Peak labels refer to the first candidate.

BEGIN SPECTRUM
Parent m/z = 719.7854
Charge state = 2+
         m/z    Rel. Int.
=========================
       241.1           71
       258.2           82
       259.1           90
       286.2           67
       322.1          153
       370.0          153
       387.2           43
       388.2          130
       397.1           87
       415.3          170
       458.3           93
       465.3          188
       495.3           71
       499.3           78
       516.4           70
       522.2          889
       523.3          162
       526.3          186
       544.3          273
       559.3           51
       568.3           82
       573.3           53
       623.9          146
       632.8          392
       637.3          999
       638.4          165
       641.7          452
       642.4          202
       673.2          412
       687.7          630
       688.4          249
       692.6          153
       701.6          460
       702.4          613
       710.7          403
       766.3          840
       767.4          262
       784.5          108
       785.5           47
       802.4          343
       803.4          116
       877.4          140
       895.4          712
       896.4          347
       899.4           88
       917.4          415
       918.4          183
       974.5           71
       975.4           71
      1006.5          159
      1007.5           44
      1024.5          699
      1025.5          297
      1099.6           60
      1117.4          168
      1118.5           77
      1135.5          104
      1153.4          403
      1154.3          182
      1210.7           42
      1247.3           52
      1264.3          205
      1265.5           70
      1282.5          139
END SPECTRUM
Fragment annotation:
ion	m/z
y5	637.3
y4	522.2
y6	766.3
y7	895.4
y8	1024.5
y10^2	641.7
b8	917.4
b6	673.2
y9	1153.4
parent-H2O^2	710.7
y7 isotope	896.4
b7	802.4
y8 isotope	1025.5
b5	544.3
y6 isotope	767.4
b11	1264.3
y3	465.3
b5-H2O	526.3
b8 isotope	918.4
y9 isotope	1154.3
b4	415.3
b10	1117.4
y5 isotope	638.4
y4 isotope	523.3
y8-H2O	1006.5
y2	322.1
y7-H2O	877.4
y10	1282.5
b7 isotope	803.4
y9-H2O	1135.5
b8-H2O	899.4
b4-H2O	397.1
y9-H2O^2	568.3
a3	258.2
b10 isotope	1118.5
b9	974.5
a5	516.4
b3	286.2
b10-H2O	1099.6
y8-H2O isotope	1007.5
a4	387.2
Putative peptide: GVEEEEEDGE[Methyl]M[Oxidation]R [90%]
Elemental formula: C55H87N15O28S | Cleavages seen: 10 of 11 | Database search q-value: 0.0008 | Source protein: Small nuclear ribonucleoprotein F (SNRPF, P62306) | Position in protein: 74-85 | Species: Homo sapiens | Order not fixed by the main ion series: G1-V2

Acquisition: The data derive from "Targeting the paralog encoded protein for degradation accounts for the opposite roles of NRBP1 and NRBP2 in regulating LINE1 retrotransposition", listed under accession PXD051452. Taxon: Homo sapiens. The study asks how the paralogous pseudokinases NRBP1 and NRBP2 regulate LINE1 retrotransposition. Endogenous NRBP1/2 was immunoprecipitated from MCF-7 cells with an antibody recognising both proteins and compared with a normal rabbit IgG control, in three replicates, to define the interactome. Sample conditions: strain: MCF-7; material: cells; extract: immunoprecipitate, in-gel trypsin digest. Digestion: trypsin. Fragment tolerance: 0.5 m/z.